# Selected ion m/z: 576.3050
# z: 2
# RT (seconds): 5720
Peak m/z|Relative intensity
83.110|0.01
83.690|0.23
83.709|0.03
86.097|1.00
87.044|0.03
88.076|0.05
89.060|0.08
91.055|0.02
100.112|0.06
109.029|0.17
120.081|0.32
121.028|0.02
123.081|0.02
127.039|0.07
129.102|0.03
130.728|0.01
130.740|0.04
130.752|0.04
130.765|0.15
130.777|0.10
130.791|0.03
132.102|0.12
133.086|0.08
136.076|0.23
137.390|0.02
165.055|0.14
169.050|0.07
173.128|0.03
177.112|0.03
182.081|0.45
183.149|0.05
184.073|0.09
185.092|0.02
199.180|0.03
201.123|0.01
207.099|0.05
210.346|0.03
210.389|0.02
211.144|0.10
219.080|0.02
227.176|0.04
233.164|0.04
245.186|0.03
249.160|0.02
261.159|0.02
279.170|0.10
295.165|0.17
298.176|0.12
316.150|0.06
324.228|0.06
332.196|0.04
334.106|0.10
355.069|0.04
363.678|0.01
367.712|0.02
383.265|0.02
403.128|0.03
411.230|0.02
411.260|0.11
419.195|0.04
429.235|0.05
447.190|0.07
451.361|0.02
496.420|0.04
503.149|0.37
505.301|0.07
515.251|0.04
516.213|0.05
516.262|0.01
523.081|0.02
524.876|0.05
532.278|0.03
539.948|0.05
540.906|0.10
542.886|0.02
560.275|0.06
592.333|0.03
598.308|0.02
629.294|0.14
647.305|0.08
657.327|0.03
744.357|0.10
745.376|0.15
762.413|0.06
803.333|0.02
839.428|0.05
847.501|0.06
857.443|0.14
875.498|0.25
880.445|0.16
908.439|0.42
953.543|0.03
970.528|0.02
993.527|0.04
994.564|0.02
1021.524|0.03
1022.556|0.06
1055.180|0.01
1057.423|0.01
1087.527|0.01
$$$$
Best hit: MSDLLSPILY
Reliability: leaning, 75%
Also possible: MSDLLSPLLY, doubtful, 20%
The I/L forms fit the peaks equally well.
Observed mass: 1150.595 Da
Interpreted peaks for the leading candidate: 182.081 is y1, 295.165 is y2, 505.301 is y4, 592.333 is y5, 219.080 is b2, 334.106 is b3, 447.190 is b4, 560.275 is b5, 647.305 is b6, 744.357 is b7, 857.443 is b8, 970.528 is b9, 629.294 is b6-H2O, 839.428 is b8-H2O, 419.195 is a4, 532.278 is a5, 298.176 is internal-LSP, 316.150 is internal-SDL, 324.228 is internal-PIL, 411.260 is internal-LLSP, 429.235 is internal-SDLL, 86.097 is immonium L/I, 136.076 is immonium Y

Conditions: Derived from Homo sapiens. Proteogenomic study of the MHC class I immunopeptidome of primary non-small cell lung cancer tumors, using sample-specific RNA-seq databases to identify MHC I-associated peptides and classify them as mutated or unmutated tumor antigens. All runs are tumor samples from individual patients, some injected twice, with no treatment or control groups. The sample: material: lung tumor tissue; clinical group: non-small cell lung carcinoma; extract: MHC class I immunoprecipitation (W6/32), eluted peptides. Take into account that no protease digestion was applied to these peptides. Spectra were acquired on orbitrap.